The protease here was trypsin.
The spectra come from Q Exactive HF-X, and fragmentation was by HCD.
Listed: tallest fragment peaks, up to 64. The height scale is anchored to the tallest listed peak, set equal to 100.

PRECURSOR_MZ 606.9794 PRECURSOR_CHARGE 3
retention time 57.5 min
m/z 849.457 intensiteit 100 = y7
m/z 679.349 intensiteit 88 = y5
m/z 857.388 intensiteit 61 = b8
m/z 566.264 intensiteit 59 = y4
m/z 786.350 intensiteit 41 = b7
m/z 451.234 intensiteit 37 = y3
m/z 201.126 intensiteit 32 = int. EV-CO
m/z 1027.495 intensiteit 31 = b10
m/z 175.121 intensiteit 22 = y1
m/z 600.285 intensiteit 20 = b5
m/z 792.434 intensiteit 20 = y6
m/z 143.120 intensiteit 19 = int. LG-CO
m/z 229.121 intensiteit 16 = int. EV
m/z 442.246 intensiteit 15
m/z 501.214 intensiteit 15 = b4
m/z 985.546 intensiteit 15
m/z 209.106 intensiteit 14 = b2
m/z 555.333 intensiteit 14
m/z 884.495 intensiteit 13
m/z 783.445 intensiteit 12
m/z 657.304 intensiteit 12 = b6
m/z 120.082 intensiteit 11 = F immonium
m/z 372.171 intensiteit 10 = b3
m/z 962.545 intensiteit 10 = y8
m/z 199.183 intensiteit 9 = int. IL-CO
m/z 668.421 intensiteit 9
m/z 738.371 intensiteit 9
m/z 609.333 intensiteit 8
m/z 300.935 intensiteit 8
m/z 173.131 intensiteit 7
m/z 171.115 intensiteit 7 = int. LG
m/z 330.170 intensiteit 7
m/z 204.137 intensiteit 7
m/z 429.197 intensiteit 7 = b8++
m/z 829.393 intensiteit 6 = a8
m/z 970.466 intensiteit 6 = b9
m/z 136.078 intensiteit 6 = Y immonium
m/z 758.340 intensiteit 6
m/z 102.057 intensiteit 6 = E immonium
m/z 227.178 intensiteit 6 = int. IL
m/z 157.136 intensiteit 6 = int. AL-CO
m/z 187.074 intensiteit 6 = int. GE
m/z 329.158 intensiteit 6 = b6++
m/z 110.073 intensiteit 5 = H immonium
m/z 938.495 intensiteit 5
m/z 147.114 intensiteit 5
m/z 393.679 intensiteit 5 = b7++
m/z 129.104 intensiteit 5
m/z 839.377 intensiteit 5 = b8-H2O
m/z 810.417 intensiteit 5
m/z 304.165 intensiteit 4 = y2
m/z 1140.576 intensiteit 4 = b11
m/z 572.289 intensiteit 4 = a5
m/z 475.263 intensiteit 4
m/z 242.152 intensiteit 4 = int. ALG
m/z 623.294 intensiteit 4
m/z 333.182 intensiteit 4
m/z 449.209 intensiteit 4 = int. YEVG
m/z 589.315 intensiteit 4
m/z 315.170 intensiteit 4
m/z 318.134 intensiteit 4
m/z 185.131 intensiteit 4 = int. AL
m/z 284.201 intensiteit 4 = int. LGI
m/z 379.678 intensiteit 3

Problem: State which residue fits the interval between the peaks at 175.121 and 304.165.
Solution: Observed 129.044, residue mass 129.043, matched to glutamate (E).

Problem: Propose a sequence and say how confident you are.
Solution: AHYEVGEALGILDFER, secure

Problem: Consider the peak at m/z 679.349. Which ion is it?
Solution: Ion: y5. m/z: 679.349. Corresponds to the last 5 residues (LDFER), charge 1+.

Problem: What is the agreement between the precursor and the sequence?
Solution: The computed m/z is 606.9722; the error is therefore +11.8 ppm.

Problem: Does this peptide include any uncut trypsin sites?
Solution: None were missed.